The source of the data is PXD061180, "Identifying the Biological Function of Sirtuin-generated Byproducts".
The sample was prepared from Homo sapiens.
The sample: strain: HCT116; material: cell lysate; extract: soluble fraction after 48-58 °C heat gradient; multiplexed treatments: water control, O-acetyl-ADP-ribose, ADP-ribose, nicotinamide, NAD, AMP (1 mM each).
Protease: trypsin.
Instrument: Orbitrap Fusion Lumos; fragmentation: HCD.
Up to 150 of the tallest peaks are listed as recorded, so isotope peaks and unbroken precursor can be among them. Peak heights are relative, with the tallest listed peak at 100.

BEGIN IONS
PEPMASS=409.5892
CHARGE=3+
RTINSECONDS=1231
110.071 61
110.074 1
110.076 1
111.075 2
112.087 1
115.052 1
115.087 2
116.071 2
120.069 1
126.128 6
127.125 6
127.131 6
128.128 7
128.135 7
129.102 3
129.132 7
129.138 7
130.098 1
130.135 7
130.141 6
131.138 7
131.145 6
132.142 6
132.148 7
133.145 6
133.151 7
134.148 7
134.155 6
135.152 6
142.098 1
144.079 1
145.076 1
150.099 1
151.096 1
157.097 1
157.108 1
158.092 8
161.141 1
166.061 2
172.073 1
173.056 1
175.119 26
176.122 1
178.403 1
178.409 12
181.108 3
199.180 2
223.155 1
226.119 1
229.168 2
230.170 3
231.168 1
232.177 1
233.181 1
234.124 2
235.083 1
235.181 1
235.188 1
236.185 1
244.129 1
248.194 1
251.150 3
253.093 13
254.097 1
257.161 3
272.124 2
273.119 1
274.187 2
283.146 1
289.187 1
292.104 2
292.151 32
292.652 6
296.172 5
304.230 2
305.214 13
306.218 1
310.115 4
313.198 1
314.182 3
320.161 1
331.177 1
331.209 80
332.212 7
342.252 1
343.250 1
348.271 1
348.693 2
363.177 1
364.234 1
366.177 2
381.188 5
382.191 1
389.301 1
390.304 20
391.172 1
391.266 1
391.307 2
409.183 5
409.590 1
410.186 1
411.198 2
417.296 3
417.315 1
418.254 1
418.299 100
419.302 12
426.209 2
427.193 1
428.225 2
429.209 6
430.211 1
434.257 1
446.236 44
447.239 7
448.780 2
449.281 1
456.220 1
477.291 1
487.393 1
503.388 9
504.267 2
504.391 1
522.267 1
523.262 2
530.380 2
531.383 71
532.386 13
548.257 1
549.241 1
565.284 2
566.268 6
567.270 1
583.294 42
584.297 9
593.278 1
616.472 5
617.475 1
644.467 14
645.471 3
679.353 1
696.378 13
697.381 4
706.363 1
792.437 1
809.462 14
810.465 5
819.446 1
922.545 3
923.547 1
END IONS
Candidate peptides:
- [+304.2071]-LLIHDGVR	firm
PTMs: a TMTpro tag on the N-terminus; Monoisotopic mass: 1225.7467 Da; Backbone bonds with an ion: 7 of 7; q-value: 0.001; Protein's organism: Homo sapiens; Observed mass: 1225.746 Da; Termini: one end was not made by the enzyme
Peak annotations: y1 +R = 175.119; y2 +V = 274.187; y3 +G = 331.209; y4 +D = 446.236; y5 +H = 583.294; y5²⁺ = 292.151; y6 +I = 696.378; y6²⁺ = 348.693; y7 +L = 809.462; b1 +[+304.2071]-L = 418.299; b2 +L = 531.383; b3 +I = 644.467; b4²⁺ +H = 391.266; b5²⁺ +D = 448.780; b6²⁺ +G = 477.291; y1-H2O = 157.108; y1-NH3 = 158.092; y2-NH3 = 257.161; y3-H2O = 313.198; y3-NH3 = 314.182; y4-H2O = 428.225; y4-NH3 = 429.209; y5-H2O = 565.284; y5-NH3 = 566.268; y5-H2O²⁺ = 283.146; y6-NH3 = 679.353; y7-NH3 = 792.437; a1 = 390.304; a2 = 503.388; a3 = 616.472; precursor³⁺ = 409.590; internal-GV-CO = 129.102; internal-GV = 157.097; internal-DG = 173.056; internal-IH-CO = 223.155; internal-IH = 251.150; internal-HD = 253.093; internal-DGV = 272.124; internal-HDG = 310.115; internal-LIH = 364.234; internal-IHD = 366.177; internal-HDGV = 409.183; imm. H = 110.071; imm. R-NH3 = 112.087; cleaved tag = 305.214; tag reporter = 126.128; tag reporter = 127.125; tag reporter = 127.131; tag reporter = 128.128; tag reporter = 128.135; tag reporter = 129.132; tag reporter = 129.138; tag reporter = 130.135; tag reporter = 130.141; tag reporter = 131.138; tag reporter = 131.145; tag reporter = 132.142; tag reporter = 132.148; tag reporter = 133.145; tag reporter = 133.151; tag reporter = 134.148; tag reporter = 134.155; tag reporter = 135.152; imm. H isotope = 111.075; y1 isotope = 176.122; internal-HD isotope = 254.097; y5²⁺ isotope = 292.652; cleaved tag isotope = 306.218; y3 isotope = 332.212; a1 isotope = 391.307; internal-HDGV isotope = 410.186; b1 isotope = 419.302; y4-NH3 isotope = 430.211; y4 isotope = 447.239; b5²⁺ isotope = 449.281; a2 isotope = 504.391; b2 isotope = 532.386; y5-NH3 isotope = 567.270; y5 isotope = 584.297; a3 isotope = 617.475; b3 isotope = 645.471; y6 isotope = 697.381; y7 isotope = 810.465